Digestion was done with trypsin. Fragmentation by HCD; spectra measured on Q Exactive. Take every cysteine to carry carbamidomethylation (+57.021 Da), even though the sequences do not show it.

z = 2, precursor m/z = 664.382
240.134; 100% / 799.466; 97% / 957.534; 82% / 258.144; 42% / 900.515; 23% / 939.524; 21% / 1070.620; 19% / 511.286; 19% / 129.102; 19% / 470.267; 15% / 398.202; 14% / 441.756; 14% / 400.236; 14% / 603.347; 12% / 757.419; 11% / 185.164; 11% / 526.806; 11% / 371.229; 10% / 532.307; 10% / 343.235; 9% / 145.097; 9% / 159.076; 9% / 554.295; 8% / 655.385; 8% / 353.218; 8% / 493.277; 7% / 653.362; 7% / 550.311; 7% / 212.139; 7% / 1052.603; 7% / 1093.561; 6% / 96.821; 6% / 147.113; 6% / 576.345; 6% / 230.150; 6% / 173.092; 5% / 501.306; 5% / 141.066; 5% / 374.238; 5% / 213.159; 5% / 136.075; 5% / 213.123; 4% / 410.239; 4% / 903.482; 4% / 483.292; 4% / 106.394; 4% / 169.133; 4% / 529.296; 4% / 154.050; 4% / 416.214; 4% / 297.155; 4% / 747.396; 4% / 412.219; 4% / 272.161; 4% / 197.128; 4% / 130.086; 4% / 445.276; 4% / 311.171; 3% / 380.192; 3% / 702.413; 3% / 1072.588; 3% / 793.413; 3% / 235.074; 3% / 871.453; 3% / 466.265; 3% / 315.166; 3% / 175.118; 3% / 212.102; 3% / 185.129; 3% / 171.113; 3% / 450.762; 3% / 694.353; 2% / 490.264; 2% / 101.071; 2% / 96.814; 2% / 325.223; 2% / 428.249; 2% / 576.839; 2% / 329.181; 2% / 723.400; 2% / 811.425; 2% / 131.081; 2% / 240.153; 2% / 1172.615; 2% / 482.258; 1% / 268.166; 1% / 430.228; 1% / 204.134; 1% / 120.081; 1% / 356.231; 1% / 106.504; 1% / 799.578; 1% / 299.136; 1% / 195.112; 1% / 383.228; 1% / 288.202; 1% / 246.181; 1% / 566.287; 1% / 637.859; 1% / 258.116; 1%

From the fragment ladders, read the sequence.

Precursor neutral mass is 1326.749 Da (m/z 664.382, charge state 2+).

Reading from the C-terminal end, the y series starts at water plus a proton (19.018):
y1 147.113: +128.095 = K
y2 246.181: +99.068 = V
y3 374.238: +128.057 = Q
y4 445.276: +71.038 = A
y5 532.307: +87.031 = S
y6 603.347: +71.040 = A
y7 702.413: +99.066 = V
y8 799.466: +97.053 = P
y9 900.515: +101.049 = T
y10 957.534: +57.019 = G
y11 1070.620: +113.086 = L/I
Remainder from the last y ion to MH+: 257.14 = a gap that may be E + K, or R + T (this step gives no order)

With a proton (1.007) as the starting point, the b ladder from the N-terminus reads:
b2 159.076: +158.069 = a gap that may be A + S, or G + T (this step gives no order)
b3 258.144: +99.068 = V
b4 371.229: +113.085 = L/I
b5 428.249: +57.020 = G
b6 529.296: +101.047 = T

Combined: [158.069 Da]VLGTPVASAQVK. These steps give only the mass of each gap. Mass does not tell L from I, so L stands for either.

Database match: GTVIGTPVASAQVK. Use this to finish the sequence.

- GT: calculated 158.069, observed 158.069
Calculated mass 1326.751 Da; observed 1326.749 Da.

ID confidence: 99%
Interpreted peaks:
y1: 147.113
y2: 246.181
y3: 374.238
y4: 445.276
y5: 532.307
y6: 603.347
y7: 702.413
y8: 799.466
y8²⁺: 400.236
y9: 900.515
y9²⁺: 450.762
y10: 957.534
y11: 1070.620
b2: 159.076
b3: 258.144
b4: 371.229
b5: 428.249
b6: 529.296
y1-H2O: 129.102
y1-NH3: 130.086
y3-H2O: 356.231
y9-H2O²⁺: 441.756
y10-H2O: 939.524
y10-H2O²⁺: 470.267
y11-H2O: 1052.603
y11-H2O²⁺: 526.806
y12-H2O²⁺: 576.345
y12-NH3²⁺: 576.839
b2-H2O: 141.066
b3-H2O: 240.134
b4-H2O: 353.218
b5-H2O: 410.239
b6-H2O: 511.286
a2: 131.081
a3: 230.150
a4: 343.235
a6: 501.306
int(PV-CO): 169.133
int(IG): 171.113
int(VI-CO): 185.164
int(PV): 197.128
int(VI): 213.159
int(PVA): 268.166
int(IGT): 272.161
int(VASA): 329.181
int(PVASAQ): 554.295
imm(Q): 101.071